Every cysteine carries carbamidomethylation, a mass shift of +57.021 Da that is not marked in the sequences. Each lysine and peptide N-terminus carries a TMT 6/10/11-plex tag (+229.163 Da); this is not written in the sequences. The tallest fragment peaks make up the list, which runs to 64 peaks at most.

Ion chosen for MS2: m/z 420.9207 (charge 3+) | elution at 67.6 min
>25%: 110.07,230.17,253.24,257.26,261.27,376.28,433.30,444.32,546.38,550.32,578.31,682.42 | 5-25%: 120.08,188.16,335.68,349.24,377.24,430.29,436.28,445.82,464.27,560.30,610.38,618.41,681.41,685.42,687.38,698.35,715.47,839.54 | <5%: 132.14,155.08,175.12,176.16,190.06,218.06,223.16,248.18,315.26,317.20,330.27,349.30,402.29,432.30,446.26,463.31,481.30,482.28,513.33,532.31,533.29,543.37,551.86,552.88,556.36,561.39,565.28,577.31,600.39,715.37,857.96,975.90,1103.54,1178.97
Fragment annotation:
mz,ion
376.28,y1
433.30,y2
546.38,y3
377.24,b1
464.27,b2
578.31,b3
715.37,b4
446.26,b2-H2O
560.30,b3-H2O
698.35,b4-NH3
349.24,a1
436.28,a2
550.32,a3
687.38,a4
110.07,imm. H
120.08,imm. F
230.17,whole tag
Match: FSNHLGK, probability 99%
Modifications: only the fixed ones | Formula: C52[13C]8H95N13[15N]2O14 | Monoisotopic mass: 1259.7392 Da | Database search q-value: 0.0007 | Neutral mass: 1259.740 Da

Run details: This sample is of Mytilus galloprovincialis origin. Recorded for this sample: run type: fraction series; material: gills; mixed conditions: control, solvent control (acetone) and TDCPP 10 µg/L at 7 and 28 days; extract: high pH reversed-phase peptide fraction; fraction: fraction 7. The digestion used trypsin. The mass spectrometer used for acquisition was LTQ Orbitrap Elite.